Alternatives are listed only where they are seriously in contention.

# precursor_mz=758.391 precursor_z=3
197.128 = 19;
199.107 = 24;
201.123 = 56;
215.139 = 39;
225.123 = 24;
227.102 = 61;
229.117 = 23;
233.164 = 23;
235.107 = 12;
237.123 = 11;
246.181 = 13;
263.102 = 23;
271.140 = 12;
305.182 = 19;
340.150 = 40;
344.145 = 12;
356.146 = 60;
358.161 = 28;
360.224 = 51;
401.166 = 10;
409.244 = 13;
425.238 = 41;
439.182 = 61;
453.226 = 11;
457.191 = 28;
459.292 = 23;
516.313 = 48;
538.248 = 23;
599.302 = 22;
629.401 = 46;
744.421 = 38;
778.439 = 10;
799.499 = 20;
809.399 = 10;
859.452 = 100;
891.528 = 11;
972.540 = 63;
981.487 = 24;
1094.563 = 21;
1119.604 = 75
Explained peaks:
y2+ +VK 246.181
y3+ +N 360.224
y4+ +V 459.292
y5+ +G 516.313
y6+ +L 629.401
y7+ +D 744.421
y8+ +D 859.452
y9+ +L 972.540
y10+ +F 1119.604
b3+ +ELD 358.161
b5+ +LQ 599.302
b2-H2O+ 225.123
b3-H2O+ 340.150
a2+ 215.139
internal PE-CO 199.107
internal TV 201.123
internal PE 227.102
internal LD 229.117
internal GVN 271.140
internal LDD 344.145
internal PEE 356.146
internal DDLG 401.166
internal PEET 457.191
Proposed sequence: ELDLQPEETVFLDDLGVNVK (confidence 99%)
Mods: none
Elemental formula: C101H161N23O36
Calculated mass: 2272.1475 Da
Share of listed intensity explained: 72%
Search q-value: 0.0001
Observed mass: 2272.151 Da
Stretches of unproven order: E1-D3, L4-Q5, P6-V10, V19-K20

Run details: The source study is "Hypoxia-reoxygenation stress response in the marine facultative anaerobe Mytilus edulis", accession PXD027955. Derived from Mytilus edulis. Sample conditions: material: digestive gland mitochondria; extract: phosphoprotein enrichment; treatment: hypoxia-reoxygenation (10 min anoxia, 15 min reoxygenation). The protein sample was treated with trypsin for digestion. Data were collected on Q Exactive.